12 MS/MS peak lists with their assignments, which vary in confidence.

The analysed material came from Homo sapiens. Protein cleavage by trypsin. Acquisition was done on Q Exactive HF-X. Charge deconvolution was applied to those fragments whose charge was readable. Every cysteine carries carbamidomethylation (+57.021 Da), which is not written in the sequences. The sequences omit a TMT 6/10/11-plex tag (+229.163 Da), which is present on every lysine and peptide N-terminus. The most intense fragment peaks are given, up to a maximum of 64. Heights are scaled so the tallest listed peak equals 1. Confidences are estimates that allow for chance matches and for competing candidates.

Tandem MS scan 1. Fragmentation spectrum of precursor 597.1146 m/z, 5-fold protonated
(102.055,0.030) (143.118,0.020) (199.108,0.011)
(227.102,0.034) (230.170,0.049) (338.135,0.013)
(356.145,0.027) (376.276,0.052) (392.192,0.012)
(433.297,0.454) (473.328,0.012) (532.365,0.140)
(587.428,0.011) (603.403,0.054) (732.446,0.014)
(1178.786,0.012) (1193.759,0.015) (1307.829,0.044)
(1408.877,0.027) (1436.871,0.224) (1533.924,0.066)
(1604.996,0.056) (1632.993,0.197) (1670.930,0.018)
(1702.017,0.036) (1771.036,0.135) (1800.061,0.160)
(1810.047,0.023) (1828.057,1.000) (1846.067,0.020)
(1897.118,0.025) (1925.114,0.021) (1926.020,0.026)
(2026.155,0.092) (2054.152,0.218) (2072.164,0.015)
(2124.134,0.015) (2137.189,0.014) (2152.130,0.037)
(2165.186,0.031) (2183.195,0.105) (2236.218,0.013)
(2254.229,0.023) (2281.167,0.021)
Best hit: KFSKEEPVS[Phospho]S[Phospho]GPEEAVGK - 99%
PTMs: phosphorylation on S9 and phosphorylation on S10; Explained intensity: 44%; Protein's organism: Homo sapiens; Precursor neutral mass: 2980.537 Da
Fragment assignments: y1 (376.276), y2 (433.297), y3 (532.365), y4 (603.403), y5 (732.446), b1 (587.428), b4 (1178.786), b5 (1307.829), b6 (1436.871), b7 (1533.924), b8 (1632.993), b9-H3PO4 (1702.017), b11-H3PO4 (1926.020), b13-H3PO4 (2152.130), b14-H3PO4 (2281.167), a6 (1408.877), a8 (1604.996), int EEP-H2O (338.135), int EEP (356.145), immonium E (102.055), intact tag (230.170)

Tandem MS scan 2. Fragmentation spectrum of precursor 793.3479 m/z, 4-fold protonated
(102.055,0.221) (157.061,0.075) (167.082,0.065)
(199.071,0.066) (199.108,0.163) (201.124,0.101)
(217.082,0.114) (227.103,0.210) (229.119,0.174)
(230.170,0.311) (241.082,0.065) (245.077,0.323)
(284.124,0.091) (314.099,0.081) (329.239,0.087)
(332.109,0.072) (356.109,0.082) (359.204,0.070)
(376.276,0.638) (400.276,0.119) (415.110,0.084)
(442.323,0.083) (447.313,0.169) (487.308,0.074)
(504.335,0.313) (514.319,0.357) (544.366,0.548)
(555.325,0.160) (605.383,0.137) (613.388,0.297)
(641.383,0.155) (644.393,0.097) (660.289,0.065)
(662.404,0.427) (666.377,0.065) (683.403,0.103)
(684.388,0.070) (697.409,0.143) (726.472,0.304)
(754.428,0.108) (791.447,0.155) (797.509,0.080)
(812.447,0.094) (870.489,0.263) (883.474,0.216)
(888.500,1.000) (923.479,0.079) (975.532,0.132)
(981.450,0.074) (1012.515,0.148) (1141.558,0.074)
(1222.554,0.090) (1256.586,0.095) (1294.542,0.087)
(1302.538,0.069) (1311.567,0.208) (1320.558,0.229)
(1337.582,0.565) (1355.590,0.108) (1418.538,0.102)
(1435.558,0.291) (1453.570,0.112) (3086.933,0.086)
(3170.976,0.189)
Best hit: GLNTS[Phospho]QES[Phospho]DDDILDESSSPEGTQK - 60% / GLNT[Phospho]SQES[Phospho]DDDILDESSSPEGTQK - 30%
Protein's organism: Homo sapiens; Precursor neutral mass: 3169.362 Da
Fragment assignments (best match): y1 (376.276), y2 (504.335), y3 (605.383), y4 (662.404), y5 (791.447), y6 (888.500), y7 (975.532), b2 (400.276), b3 (514.319), y2-NH3 (487.308), y4-H2O (644.393), y6-H2O (870.489), b5-H3PO4 (684.388), b6-H3PO4 (812.447), b11-H3PO4 (1453.570), int PEG (284.124), int DES-H2O (314.099), int DES (332.109), immonium E (102.055), intact tag (230.170)

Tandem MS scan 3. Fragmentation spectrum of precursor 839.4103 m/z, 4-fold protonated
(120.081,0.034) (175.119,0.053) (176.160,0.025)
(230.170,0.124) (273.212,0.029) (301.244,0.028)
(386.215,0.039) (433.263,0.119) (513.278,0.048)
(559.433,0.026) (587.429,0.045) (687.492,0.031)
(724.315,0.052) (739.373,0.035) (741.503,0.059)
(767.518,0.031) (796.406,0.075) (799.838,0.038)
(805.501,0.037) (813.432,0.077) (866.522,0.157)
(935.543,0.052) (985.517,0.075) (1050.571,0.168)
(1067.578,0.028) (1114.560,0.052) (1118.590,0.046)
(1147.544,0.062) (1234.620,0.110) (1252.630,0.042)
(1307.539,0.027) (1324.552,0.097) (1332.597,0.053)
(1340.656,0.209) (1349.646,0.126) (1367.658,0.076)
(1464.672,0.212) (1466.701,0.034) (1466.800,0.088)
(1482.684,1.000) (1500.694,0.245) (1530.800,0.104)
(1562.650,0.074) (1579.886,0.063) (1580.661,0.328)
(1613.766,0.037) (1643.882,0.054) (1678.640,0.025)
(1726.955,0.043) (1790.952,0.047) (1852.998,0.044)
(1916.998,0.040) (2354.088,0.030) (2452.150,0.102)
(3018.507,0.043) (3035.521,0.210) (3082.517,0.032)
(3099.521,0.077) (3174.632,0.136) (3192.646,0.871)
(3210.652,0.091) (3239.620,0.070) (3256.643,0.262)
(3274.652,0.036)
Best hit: AM[Oxidation]KPPGGESSNLFGS[Phospho]PEEATPSSRPNR - 90%
PTMs: oxidation on M2 and phosphorylation on S15; Explained intensity: 22%; Protein's organism: Homo sapiens; Precursor neutral mass: 3353.612 Da
Fragment assignments: y1 (175.119), y3 (386.215), y7 (813.432), y9 (985.517), y10 (1114.560), y12 (1340.656), b3 (805.501), b11 (1530.800), b12 (1643.882), b13 (1790.952), y7-NH3 (796.406), y14-H3PO4 (1466.701), y15-H3PO4 (1613.766), y24-H3PO4 (2452.150), b3-CH4SO (741.503), b11-CH4SO (1466.800), b12-CH4SO (1579.886), b13-CH4SO (1726.955), b15-H3PO4 (1916.998), b26-H3PO4 (3082.517), a1 (273.212), immonium F (120.081), intact tag (230.170)

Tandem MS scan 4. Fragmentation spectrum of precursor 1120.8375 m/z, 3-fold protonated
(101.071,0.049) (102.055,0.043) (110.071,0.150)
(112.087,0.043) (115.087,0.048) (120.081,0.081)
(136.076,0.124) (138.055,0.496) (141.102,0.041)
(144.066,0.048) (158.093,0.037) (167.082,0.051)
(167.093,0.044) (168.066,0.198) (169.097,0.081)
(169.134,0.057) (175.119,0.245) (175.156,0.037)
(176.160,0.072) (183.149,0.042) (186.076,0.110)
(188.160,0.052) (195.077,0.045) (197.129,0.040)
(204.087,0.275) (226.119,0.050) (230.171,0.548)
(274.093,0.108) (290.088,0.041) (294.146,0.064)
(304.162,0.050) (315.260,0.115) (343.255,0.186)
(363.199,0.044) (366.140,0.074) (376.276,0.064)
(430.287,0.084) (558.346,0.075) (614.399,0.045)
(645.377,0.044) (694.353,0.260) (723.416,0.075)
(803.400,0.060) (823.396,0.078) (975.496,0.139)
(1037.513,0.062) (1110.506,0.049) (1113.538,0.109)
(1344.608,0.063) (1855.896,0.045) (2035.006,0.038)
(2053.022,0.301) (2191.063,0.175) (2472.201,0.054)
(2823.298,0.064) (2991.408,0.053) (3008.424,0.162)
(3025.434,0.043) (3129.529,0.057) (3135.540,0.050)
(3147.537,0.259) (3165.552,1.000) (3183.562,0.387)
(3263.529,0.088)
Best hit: LSQSSQDS[Phospho]S[Phospho]PVRNLQSFGTEEPAYSTR - 85%
PTMs: phosphorylation on S8 and phosphorylation on S9; Explained intensity: 31%; Protein's organism: Homo sapiens; Precursor neutral mass: 3359.491 Da
Fragment assignments: y1 (175.119), y3 (363.199), y6 (694.353), y7 (823.396), y10 (1110.506), y12 (1344.608), y16 (1855.896), b1 (343.255), b2 (430.287), b3 (558.346), b4 (645.377), b7 (975.496), y1-NH3 (158.093), y18-NH3 (2035.006), a1 (315.260), immonium Q (101.071), immonium E (102.055), immonium R-NH3 (112.087), immonium F (120.081), immonium Y (136.076), intact tag (230.171)

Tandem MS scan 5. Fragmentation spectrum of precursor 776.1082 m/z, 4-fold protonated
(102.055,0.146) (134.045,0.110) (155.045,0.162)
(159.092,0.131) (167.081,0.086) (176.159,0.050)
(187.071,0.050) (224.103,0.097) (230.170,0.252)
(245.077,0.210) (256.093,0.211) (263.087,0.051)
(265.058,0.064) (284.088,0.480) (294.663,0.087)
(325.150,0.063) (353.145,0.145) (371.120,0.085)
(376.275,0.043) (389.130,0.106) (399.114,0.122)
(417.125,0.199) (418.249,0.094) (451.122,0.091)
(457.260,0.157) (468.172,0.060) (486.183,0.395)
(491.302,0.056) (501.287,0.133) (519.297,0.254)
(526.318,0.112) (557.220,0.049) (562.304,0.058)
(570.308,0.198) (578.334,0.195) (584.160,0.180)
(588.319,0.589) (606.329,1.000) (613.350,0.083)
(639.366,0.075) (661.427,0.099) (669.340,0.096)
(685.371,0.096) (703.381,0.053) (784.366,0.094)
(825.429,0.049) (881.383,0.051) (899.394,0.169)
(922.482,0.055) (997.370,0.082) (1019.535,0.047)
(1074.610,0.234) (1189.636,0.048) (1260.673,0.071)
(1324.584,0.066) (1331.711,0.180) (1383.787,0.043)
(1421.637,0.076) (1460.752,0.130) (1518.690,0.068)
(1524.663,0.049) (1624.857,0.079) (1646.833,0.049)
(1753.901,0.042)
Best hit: SAS[Phospho]PDDDLGSSNWEAADLGNEERK - 80% / S[Phospho]ASPDDDLGSSNWEAADLGNEERK - 15%
Protein's organism: Homo sapiens; Precursor neutral mass: 3100.404 Da
Fragment assignments (best match): y1 (376.275), y7 (1074.610), y8 (1189.636), y9 (1260.673), y10 (1331.711), y11 (1460.752), y12 (1646.833), b7 (997.370), b3-H3PO4 (457.260), b5-H3PO4 (669.340), b6-H3PO4 (784.366), b7-H3PO4 (899.394), immonium E (102.055), immonium W (159.092), intact tag (230.170)

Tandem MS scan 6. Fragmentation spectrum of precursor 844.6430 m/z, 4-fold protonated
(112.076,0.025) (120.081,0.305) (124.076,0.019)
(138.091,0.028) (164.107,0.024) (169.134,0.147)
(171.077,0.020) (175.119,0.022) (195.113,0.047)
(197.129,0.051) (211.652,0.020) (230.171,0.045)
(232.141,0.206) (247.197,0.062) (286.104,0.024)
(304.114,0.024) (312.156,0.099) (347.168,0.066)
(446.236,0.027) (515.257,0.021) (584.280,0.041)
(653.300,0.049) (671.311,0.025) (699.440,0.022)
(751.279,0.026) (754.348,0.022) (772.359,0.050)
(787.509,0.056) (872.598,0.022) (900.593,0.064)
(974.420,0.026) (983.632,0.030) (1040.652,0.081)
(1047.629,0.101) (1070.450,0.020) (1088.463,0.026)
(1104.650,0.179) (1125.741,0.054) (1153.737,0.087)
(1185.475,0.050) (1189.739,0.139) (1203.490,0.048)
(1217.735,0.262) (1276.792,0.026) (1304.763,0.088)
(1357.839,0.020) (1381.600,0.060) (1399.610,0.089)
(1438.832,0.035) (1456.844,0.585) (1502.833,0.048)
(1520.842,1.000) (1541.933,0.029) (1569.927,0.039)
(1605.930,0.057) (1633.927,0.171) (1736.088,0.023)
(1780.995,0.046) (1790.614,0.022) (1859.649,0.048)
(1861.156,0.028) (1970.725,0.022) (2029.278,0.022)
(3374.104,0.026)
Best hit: KAELM[Oxidation]GISTDIFPVDNSDTS[Phospho]SS[Phospho]VDGR - 20% / KAELM[Oxidation]GISTDIFPVDNSDT[Phospho]SSS[Phospho]VDGR - 20% / KAELM[Oxidation]GISTDIFPVDNS[Phospho]DTSSS[Phospho]VDGR - 15% / KAELM[Oxidation]GISTDIFPVDNSDTSS[Phospho]S[Phospho]VDGR - 15%
Precursor neutral mass: 3374.543 Da
Fragment assignments (best match): y1 (175.119), y2 (232.141), y3 (347.168), y4 (446.236), b3 (787.509), b4 (900.593), b5 (1047.629), b6 (1104.650), b7 (1217.735), b8 (1304.763), b10 (1520.842), b11 (1633.927), b12 (1780.995), y5-H3PO4 (515.257), b5-CH4SO (983.632), b6-CH4SO (1040.652), b7-CH4SO (1153.737), b10-CH4SO (1456.844), b10-H2O (1502.833), b11-CH4SO (1569.927), a4 (872.598), a7 (1189.739), a11 (1605.930), int PV-CO (169.134), int PV (197.129), int STD-H2O (286.104), int STD (304.114), int PVD (312.156), immonium F (120.081), intact tag (230.171)

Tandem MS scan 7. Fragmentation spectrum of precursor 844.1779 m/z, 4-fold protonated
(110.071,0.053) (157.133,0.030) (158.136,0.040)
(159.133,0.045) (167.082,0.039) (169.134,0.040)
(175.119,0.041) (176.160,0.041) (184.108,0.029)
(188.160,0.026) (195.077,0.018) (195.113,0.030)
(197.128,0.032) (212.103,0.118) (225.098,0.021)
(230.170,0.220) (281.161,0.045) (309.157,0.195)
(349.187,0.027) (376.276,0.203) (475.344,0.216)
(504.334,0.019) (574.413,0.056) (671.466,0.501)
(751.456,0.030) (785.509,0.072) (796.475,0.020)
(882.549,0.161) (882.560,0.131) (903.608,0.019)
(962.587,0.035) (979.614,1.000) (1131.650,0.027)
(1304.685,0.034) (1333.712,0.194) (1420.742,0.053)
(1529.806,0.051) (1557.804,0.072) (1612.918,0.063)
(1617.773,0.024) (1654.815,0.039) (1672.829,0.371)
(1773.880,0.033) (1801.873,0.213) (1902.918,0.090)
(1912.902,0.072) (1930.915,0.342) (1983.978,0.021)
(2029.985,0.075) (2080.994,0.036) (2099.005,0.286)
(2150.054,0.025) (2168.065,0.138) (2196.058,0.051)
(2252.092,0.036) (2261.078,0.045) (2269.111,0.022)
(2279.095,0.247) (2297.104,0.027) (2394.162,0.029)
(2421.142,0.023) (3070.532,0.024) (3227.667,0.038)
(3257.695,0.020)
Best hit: QKSNSQSDSHDEEVS[Phospho]PTPPNPVVK - 95%
PTMs: phosphorylation on S15; Explained intensity: 78%; Protein's organism: Homo sapiens; Precursor neutral mass: 3372.682 Da
Fragment assignments: y1 (376.276), y2 (475.344), y3 (574.413), y4 (671.466), y5 (785.509), y6 (882.560), y7 (979.614), b6 (1131.650), b8 (1333.712), b9 (1420.742), b10 (1557.804), b11 (1672.829), b12 (1801.873), b13 (1930.915), b14 (2029.985), y7-NH3 (962.587), b11-H2O (1654.815), b13-H2O (1912.902), b15-H3PO4 (2099.005), b16-H3PO4 (2196.058), b17-H3PO4 (2297.104), b18-H3PO4 (2394.162), a10 (1529.806), a12 (1773.880), a13 (1902.918), int PV-CO (169.134), int PN-CO (184.108), int PP (195.113), int PV (197.128), int PN (212.103), int SH (225.098), int PPN (309.157), immonium H (110.071), intact tag (230.170)

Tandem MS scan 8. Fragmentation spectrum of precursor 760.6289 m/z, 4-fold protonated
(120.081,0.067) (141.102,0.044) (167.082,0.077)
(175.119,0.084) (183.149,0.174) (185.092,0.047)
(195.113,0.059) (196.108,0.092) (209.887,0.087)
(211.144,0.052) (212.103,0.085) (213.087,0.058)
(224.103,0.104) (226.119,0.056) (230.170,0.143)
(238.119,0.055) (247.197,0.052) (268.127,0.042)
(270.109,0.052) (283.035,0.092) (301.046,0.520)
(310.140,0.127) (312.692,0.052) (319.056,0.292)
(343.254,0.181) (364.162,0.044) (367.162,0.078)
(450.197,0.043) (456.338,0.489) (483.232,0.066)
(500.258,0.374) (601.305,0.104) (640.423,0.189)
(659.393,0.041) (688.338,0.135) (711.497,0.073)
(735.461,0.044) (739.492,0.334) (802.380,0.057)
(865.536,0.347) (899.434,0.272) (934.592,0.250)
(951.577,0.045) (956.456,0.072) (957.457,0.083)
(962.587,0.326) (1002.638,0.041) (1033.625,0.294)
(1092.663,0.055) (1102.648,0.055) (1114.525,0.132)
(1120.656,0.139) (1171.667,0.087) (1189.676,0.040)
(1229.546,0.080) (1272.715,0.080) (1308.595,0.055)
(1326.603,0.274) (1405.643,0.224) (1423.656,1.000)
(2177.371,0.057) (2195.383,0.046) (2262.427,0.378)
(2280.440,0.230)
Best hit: LIPSVGS[Phospho]PASSTPLPPDGTGPNSTPNNR - 95%
PTMs: phosphorylation on S7; Explained intensity: 67%; Protein's organism: Homo sapiens; Precursor neutral mass: 3038.486 Da
Fragment assignments: y1 (175.119), y4 (500.258), y5 (601.305), y6 (688.338), y7 (802.380), y8 (899.434), y9 (956.456), y11 (1114.525), y12 (1229.546), y13 (1326.603), y14 (1423.656), b1 (343.254), b2 (456.338), b4 (640.423), b5 (739.492), y4-NH3 (483.232), y13-H2O (1308.595), y14-H2O (1405.643), b7-H3PO4 (865.536), b8-H3PO4 (962.587), b9-H3PO4 (1033.625), b10-H3PO4 (1120.656), a5 (711.497), int PS-H2O (167.082), int IP-CO (183.149), int PS (185.092), int PP (195.113), int IP (211.144), int PN (212.103), int PD (213.087), int PDG (270.109), int PPD (310.140), int PPDG (367.162), intact tag (230.170), y9 13C (957.457)

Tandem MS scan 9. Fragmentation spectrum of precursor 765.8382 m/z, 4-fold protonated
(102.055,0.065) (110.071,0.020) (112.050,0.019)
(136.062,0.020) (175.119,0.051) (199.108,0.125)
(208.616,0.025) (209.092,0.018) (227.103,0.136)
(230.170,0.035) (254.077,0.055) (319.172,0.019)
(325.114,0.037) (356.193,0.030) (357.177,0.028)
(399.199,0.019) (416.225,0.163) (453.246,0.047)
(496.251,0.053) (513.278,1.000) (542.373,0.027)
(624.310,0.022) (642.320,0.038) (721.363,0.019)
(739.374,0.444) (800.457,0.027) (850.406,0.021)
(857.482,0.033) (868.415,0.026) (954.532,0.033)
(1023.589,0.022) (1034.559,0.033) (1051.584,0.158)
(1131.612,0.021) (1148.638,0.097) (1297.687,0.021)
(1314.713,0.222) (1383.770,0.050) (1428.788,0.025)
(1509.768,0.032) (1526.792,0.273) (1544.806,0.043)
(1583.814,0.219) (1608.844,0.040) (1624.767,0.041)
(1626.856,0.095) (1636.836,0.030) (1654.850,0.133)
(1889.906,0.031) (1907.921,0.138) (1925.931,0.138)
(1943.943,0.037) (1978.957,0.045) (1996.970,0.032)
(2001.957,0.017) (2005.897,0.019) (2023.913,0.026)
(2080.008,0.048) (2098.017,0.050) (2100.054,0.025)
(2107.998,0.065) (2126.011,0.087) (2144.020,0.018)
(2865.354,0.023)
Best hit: RREEGPPPPS[Phospho]PDGASS[Phospho]DAEPEPPSGR - 55% / RREEGPPPPS[Phospho]PDGAS[Phospho]SDAEPEPPSGR - 40%
Protein's organism: Homo sapiens; Precursor neutral mass: 3059.324 Da
Fragment assignments (best match): y1 (175.119), y3 (319.172), y4 (416.225), y4(2+) (208.616), y5 (513.278), y6 (642.320), y7 (739.374), y8 (868.415), b2 (542.373), b4 (800.457), b5 (857.482), b6 (954.532), b7 (1051.584), b8 (1148.638), b12 (1624.767), y4-NH3 (399.199), y5-NH3 (496.251), y6-H2O (624.310), y7-H2O (721.363), y8-H2O (850.406), b7-NH3 (1034.559), b8-NH3 (1131.612), b10-H3PO4 (1314.713), b12-H3PO4 (1526.792), b13-H3PO4 (1583.814), b14-H3PO4 (1654.850), b17-H3PO4 (2023.913), a7 (1023.589), int EP-CO (199.108), int EP-H2O (209.092), int EP (227.103), immonium E (102.055), intact tag (230.170)

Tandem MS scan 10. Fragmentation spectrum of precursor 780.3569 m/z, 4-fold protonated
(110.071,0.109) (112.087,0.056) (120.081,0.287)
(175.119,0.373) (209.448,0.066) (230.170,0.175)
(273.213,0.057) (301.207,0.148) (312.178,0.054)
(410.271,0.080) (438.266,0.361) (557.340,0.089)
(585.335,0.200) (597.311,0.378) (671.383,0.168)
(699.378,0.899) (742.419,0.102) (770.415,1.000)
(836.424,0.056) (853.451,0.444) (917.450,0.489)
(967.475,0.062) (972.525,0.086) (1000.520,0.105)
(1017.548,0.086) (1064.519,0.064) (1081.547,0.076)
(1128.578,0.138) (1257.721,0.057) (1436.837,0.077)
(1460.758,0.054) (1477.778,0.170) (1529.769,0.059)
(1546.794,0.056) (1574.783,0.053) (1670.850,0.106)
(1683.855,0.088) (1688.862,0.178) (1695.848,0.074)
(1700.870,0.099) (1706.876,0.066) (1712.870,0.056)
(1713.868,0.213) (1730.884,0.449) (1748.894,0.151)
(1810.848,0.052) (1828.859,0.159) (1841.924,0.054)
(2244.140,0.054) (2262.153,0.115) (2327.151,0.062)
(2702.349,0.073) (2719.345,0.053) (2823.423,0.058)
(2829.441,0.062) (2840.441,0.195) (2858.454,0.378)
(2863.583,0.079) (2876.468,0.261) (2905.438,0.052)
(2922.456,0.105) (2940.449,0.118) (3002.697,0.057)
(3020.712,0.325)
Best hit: AHFNAM[Oxidation]FQPSS[Phospho]PTRRPGFS[Phospho]PTSHR - 80% / AHFNAM[Oxidation]FQPS[Phospho]SPTRRPGFS[Phospho]PTSHR - 15%
Protein's organism: Homo sapiens; Precursor neutral mass: 3117.398 Da
Fragment assignments (best match): y1 (175.119), y2 (312.178), y5 (597.311), b1 (301.207), b2 (438.266), b3 (585.335), b4 (699.378), b5 (770.415), b6 (917.450), b7 (1064.519), y9-H3PO4 (967.475), y13-H3PO4 (1477.778), y16-H3PO4 (1828.859), b6-CH4SO (853.451), b7-CH4SO (1000.520), b8-CH4SO (1128.578), a1 (273.213), a2 (410.271), a3 (557.340), a4 (671.383), a5 (742.419), immonium H (110.071), immonium R-NH3 (112.087), immonium F (120.081), intact tag (230.170)

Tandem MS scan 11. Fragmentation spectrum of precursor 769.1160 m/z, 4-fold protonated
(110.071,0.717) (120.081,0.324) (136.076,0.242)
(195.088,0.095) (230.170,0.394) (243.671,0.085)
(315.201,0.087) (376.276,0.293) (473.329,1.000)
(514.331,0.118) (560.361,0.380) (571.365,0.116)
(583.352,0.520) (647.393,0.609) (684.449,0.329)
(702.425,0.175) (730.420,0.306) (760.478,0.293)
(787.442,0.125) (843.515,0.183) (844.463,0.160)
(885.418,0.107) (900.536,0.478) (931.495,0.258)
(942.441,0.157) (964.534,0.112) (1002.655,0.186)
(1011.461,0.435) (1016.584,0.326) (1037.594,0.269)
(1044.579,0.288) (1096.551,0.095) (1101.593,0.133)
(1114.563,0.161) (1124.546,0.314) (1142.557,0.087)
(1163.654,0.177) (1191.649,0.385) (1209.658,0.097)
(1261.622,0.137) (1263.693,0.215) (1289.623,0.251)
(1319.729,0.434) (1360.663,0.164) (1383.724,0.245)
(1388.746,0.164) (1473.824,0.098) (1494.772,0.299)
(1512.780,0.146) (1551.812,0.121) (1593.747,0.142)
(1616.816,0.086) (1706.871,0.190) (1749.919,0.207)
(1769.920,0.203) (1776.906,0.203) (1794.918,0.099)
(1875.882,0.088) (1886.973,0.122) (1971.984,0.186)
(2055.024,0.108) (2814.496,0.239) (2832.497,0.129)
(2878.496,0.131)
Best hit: RQS[Phospho]FGGSLFAYS[Phospho]PGGAHGM[Oxidation]LSSPK - 98%
PTMs: phosphorylation on S3, phosphorylation on S12 and oxidation on M19; Explained intensity: 68%; Protein's organism: Homo sapiens; Precursor neutral mass: 3072.435 Da
Fragment assignments: y1 (376.276), y2 (473.329), y3 (560.361), y4 (647.393), y5 (760.478), y7 (964.534), y8 (1101.593), y12 (1383.724), b2 (514.331), b5 (885.418), b6 (942.441), b8 (1142.557), b9 (1289.623), b10 (1360.663), y6-CH4SO (843.515), y7-CH4SO (900.536), y8-CH4SO (1037.594), y12-CH4SO (1319.729), b3-H3PO4 (583.352), b4-H3PO4 (730.420), b5-H3PO4 (787.442), b6-H3PO4 (844.463), b7-H3PO4 (931.495), b7-H2O (1011.461), b8-H3PO4 (1044.579), b8-H2O (1124.546), b9-H3PO4 (1191.649), a8 (1114.563), a9 (1261.622), int HG (195.088), immonium H (110.071), immonium F (120.081), immonium Y (136.076), intact tag (230.170)

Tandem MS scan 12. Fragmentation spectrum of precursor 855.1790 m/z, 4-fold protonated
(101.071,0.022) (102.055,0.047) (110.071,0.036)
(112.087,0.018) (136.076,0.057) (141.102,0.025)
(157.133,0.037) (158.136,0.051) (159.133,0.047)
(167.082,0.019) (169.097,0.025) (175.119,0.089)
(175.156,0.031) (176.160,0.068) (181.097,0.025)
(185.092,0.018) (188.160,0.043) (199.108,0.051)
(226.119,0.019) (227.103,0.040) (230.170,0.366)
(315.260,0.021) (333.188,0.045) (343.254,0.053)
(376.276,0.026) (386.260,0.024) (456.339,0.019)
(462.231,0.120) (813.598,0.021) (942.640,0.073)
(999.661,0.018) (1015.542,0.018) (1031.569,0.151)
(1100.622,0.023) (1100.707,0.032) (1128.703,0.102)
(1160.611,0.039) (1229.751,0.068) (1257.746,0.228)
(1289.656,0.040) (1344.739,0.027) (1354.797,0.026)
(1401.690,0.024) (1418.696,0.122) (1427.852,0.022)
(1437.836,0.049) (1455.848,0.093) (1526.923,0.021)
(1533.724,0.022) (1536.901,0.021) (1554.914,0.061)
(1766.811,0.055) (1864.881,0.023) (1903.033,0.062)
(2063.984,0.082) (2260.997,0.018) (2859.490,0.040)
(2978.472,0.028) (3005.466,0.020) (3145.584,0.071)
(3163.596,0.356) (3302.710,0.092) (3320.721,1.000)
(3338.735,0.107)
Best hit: LLKEGEEPTVYS[Phospho]DEEEPKDESAR - 98%
PTMs: phosphorylation on S12; Explained intensity: 46%; Protein's organism: Homo sapiens; Precursor neutral mass: 3416.687 Da
Fragment assignments: y1 (175.119), y3 (333.188), y4 (462.231), y7 (1031.569), y8 (1160.611), y9 (1289.656), y10 (1418.696), y11 (1533.724), b1 (343.254), b2 (456.339), b3 (813.598), b4 (942.640), b5 (999.661), b6 (1128.703), b7 (1257.746), b8 (1354.797), b9 (1455.848), b10 (1554.914), y14-H3PO4 (1864.881), b9-H2O (1437.836), b10-H2O (1536.901), b22-H3PO4 (3145.584), a1 (315.260), a6 (1100.707), a7 (1229.751), a9 (1427.852), a10 (1526.923), immonium E (102.055), immonium R-NH3 (112.087), immonium Y (136.076), intact tag (230.170)